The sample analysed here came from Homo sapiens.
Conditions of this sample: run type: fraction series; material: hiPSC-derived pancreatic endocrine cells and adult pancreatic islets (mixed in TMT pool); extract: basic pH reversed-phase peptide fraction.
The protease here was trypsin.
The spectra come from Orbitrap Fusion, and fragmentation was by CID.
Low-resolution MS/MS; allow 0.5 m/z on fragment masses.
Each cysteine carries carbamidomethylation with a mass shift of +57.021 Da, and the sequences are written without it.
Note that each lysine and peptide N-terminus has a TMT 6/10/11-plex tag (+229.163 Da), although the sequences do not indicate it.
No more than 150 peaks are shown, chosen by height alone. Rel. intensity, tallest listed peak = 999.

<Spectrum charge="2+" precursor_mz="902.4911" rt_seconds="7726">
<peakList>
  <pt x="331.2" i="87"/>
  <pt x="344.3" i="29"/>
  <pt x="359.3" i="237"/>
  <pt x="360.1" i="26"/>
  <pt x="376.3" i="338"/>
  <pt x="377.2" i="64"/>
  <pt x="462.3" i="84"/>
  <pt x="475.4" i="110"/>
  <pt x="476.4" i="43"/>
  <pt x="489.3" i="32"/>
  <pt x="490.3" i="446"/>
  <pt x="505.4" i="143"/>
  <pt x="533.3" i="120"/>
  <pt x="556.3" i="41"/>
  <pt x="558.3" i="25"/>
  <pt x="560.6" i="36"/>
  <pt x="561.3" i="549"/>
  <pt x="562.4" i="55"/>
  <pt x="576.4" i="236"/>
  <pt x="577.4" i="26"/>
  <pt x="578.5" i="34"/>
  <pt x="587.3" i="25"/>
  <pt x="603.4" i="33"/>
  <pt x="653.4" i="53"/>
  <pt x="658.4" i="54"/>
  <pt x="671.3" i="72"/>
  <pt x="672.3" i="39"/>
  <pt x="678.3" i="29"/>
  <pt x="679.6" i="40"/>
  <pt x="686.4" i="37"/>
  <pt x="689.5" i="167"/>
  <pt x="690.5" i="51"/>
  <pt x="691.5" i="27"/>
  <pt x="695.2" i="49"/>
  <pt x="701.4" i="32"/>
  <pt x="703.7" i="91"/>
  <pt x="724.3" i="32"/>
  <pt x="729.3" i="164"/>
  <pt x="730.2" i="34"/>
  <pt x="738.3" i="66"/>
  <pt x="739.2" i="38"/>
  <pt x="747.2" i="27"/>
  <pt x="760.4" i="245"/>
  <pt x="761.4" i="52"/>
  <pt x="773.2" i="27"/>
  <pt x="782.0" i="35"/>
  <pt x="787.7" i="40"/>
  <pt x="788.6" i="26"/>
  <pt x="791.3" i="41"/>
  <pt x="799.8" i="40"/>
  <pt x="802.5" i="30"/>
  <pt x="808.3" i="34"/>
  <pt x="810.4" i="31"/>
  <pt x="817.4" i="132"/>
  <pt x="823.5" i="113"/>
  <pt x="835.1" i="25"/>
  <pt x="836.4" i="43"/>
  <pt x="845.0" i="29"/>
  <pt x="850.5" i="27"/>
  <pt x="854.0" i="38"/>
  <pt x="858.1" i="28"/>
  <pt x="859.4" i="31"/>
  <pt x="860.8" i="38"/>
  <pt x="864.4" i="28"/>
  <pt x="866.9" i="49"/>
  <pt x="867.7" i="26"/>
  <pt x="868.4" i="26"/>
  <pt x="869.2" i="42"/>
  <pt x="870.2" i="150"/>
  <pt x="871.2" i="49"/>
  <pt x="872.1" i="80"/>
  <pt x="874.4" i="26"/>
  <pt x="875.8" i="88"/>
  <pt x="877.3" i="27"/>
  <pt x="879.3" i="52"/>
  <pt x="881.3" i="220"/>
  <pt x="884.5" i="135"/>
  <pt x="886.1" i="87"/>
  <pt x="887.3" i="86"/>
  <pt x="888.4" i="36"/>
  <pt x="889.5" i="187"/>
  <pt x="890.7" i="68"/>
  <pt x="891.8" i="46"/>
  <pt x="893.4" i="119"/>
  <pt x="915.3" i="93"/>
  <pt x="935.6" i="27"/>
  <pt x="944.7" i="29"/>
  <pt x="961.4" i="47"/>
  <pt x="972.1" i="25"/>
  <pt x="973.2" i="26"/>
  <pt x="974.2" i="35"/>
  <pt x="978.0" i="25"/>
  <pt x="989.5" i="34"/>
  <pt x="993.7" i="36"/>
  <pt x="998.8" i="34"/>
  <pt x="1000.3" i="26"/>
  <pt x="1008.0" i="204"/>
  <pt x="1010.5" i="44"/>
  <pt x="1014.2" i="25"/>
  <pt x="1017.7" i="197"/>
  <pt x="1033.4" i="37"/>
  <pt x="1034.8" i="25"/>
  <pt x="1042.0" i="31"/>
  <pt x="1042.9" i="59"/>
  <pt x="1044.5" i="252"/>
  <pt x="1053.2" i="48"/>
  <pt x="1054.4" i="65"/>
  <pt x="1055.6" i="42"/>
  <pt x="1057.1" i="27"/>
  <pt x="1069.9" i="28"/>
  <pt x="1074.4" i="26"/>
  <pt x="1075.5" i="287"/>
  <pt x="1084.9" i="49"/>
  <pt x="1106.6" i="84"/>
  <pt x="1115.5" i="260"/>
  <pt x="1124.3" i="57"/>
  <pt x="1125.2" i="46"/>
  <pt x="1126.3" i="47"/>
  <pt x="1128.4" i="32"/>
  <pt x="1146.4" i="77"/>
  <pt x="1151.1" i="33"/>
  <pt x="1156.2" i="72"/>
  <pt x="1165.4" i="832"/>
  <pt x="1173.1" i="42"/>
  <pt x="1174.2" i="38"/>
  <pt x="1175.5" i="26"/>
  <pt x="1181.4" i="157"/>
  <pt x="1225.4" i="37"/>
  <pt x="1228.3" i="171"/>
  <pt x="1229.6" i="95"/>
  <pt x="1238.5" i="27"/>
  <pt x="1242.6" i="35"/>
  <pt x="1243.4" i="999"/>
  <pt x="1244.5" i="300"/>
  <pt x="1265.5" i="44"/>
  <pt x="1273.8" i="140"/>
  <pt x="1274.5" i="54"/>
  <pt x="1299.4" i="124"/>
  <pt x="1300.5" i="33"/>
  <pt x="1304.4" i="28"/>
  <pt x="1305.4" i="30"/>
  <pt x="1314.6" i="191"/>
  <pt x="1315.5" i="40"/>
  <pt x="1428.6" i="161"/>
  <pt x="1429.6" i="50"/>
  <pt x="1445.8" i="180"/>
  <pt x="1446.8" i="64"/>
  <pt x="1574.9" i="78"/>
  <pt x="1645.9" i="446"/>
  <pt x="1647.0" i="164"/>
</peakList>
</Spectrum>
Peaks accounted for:
mz,ion
376.3,y(1) +K
505.4,y(2) +E
576.4,y(3) +A
689.5,y(4) +L
760.4,y(5) +A
889.5,y(6) +E
1075.5,y(7) +W
1243.4,y(9) +PA
1314.6,y(10) +A
1445.8,y(11) +M
359.3,b(1) +E
490.3,b(2) +M
561.3,b(3) +A
658.4,b(4) +P
729.3,b(5) +A
915.3,b(6) +W
1044.5,b(7) +E
1115.5,b(8) +A
1228.3,b(9) +L
1299.4,b(10) +A
1428.6,b(11) +E
331.2,a(1)
462.3,a(2)
533.3,a(3)
701.4,a(5)
893.4,precursor-H2O²⁺
360.1,b(1) M+1
377.2,y(1) M+1
562.4,b(3) M+1
577.4,y(3) M+1
690.5,y(4) M+1
730.2,b(5) M+1
761.4,y(5) M+1
1244.5,y(9) M+1
1300.5,b(10) M+1
1315.5,y(10) M+1
1429.6,b(11) M+1
1446.8,y(11) M+1
Best match: EMAPAWEALAEK
P(correct): 0.99
Precursor error: +1.9 ppm
Explained intensity: 49%
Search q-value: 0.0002
Protein match: Protein disulfide-isomerase A2 (PDIA2, Q13087)
Location: 423-434
Organism: Homo sapiens
Precursor neutral mass: 1802.968 Da
Residues the ladder does not order: none